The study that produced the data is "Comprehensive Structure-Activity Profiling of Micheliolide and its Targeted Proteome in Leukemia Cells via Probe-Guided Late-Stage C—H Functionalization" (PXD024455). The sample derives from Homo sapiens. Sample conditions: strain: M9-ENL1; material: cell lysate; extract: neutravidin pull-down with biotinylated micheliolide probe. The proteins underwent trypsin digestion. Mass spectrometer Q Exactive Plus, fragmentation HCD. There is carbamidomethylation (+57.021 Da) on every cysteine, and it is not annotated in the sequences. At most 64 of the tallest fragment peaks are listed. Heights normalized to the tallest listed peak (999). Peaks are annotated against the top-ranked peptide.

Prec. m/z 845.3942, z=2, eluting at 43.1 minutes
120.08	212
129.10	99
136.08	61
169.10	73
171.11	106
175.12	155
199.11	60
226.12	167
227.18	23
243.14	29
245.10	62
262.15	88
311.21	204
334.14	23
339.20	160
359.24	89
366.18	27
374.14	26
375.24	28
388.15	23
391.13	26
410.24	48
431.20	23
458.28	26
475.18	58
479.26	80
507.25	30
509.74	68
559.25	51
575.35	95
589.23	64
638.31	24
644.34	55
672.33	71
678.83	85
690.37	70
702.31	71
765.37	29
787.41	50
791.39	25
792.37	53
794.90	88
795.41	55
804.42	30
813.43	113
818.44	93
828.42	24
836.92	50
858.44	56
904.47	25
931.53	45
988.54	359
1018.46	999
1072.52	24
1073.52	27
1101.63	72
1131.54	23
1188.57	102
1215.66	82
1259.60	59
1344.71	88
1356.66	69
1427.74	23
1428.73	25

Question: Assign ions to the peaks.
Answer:
120.08: immonium F
175.12: y1
226.12: int(PAG)
334.14: b3
339.20: int(PAGI)
359.24: y3
431.20: b4
509.74: y9++
559.25: b6
644.34: a7
672.33: b7
678.83: y13++
792.37: y7
1018.46: y9
1131.54: y10
1188.57: y11
1259.60: y12
1356.66: y13

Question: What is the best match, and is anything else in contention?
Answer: {"ADFPAGIPECGTDALR": 0.90}